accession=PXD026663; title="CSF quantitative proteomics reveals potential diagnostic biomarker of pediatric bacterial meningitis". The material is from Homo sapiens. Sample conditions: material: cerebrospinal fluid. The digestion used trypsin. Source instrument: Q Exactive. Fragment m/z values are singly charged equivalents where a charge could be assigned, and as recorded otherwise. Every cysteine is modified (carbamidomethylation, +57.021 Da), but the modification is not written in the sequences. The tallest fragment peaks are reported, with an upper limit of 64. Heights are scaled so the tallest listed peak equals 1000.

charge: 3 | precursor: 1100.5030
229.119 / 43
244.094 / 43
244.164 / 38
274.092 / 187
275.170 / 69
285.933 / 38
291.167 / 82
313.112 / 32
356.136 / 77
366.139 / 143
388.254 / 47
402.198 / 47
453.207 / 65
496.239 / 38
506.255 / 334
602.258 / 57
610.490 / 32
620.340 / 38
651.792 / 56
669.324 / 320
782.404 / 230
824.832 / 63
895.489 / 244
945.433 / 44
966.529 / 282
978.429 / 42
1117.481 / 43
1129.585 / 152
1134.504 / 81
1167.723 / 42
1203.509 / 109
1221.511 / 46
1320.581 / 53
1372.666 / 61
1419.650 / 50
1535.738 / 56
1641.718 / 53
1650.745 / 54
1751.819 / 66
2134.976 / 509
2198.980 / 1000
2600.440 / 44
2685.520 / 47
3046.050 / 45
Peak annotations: internal VE (229.12), internal DQ (244.09), y3 (291.17), internal HW(+31.99) (356.14), y4-NH3 (402.20), y5 (506.26), b11-H2O++ (602.26), b12-H2O++ (651.79), y6 (669.32), y7 (782.40), y8 (895.49), y9 (966.53), y10 (1129.59), b10 (1134.50), b11-H2O (1203.51), b11 (1221.51), b12 (1320.58), y12 (1372.67), b13 (1419.65), y13 (1535.74), y14 (1650.75), y15 (1751.82)
Match: SPHW(+31.99)GSTYSVSVVETDYDQYALLYSQGSK [likely, 75%]
Neutral mass: 3298.487 Da